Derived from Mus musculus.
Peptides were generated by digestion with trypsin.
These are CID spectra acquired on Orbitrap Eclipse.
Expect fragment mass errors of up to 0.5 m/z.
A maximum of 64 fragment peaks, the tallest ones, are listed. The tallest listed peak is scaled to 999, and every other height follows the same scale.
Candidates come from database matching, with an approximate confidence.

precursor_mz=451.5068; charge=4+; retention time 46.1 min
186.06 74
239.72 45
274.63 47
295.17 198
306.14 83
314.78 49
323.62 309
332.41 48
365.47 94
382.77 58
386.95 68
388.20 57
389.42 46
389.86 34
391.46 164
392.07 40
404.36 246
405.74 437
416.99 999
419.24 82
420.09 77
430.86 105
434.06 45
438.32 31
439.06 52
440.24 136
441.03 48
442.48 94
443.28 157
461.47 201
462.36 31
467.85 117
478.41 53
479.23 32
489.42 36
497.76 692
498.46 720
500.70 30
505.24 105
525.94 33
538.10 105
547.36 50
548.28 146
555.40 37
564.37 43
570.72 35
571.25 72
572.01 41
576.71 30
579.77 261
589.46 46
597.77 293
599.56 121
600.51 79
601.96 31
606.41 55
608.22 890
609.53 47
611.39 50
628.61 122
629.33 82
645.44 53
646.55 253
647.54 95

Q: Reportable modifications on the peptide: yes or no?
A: Yes, namely a TMTpro tag on the N-terminus and a TMTpro tag on K11.

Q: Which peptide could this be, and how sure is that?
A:
  (tmtpro)-VGQGYPHDPPK(tmtpro), probability 99%

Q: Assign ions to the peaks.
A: 404.36 is b1; 461.47 is b2; 462.36 is b2 M+1; 497.76 is y6(2+); 548.28 is y2; 579.77 is y7(2+) or b8(2+); 589.46 is b3; 608.22 is y8(2+); 645.44 is y3; 646.55 is b4; 647.54 is b4 M+1

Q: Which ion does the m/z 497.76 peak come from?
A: m/z: 497.76 | Ion: y6(2+) | Description: the last 6 residues (PHDPPK), charge 2+

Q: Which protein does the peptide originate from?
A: NEDD8-conjugating enzyme Ubc12 (Ube2m, P61082), residues 82 to 92.